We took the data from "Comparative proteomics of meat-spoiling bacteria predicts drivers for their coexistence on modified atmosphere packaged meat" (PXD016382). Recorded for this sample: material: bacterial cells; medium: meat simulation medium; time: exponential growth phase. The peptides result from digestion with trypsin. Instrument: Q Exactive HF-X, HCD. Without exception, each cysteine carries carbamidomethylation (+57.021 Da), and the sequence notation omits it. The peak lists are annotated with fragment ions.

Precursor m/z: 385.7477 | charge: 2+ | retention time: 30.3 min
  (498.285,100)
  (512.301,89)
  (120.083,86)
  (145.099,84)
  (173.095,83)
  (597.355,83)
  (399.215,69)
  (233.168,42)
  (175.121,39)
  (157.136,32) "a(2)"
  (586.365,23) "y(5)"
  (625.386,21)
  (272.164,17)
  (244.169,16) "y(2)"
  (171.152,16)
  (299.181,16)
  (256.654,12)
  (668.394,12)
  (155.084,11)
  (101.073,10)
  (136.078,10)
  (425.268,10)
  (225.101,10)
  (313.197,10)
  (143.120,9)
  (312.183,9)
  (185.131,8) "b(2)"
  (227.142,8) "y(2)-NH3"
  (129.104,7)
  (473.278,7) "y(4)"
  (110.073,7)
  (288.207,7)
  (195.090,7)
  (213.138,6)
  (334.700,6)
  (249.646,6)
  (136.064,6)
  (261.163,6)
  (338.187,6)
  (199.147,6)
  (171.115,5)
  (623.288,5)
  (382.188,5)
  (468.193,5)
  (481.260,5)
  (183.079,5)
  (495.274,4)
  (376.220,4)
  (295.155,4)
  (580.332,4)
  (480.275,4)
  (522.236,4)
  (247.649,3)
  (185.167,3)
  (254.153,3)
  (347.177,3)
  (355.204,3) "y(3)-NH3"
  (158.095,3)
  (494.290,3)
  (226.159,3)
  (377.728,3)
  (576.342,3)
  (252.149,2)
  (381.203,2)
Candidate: ALLTQPK
Probability: 75%
Alternatives: AIITQPK, probability 10%
Mass alone cannot separate the I and L versions.